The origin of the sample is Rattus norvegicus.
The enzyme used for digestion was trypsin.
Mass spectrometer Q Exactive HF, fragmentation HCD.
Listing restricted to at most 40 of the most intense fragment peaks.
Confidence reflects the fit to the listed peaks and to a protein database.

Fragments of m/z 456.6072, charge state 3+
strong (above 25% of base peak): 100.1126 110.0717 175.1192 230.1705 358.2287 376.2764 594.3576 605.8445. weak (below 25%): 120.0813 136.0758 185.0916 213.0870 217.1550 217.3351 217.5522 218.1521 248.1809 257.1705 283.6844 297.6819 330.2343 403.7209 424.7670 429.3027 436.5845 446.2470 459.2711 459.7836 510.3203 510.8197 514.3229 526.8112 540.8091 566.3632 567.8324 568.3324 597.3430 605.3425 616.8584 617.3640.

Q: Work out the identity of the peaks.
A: 175.1192 = y(1), 446.2470 = b(2), 459.2711 = b(4)²⁺, 540.8091 = b(5)²⁺, 597.3430 = b(6)²⁺, 136.0758 = immonium Y, 230.1705 = cleaved tag

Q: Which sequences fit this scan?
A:
1) [TMT6plex]-TDK[TMT6plex]NYIR (prob. 98%)

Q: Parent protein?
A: BAG family molecular chaperone regulator 5 (Bag5, Q5QJC9), residues 391 to 397.

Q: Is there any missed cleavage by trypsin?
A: 1 missed, following K3.

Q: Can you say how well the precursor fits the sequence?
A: Since the calculated m/z is 456.6064, the error works out to +1.7 ppm.

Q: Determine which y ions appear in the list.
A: y1.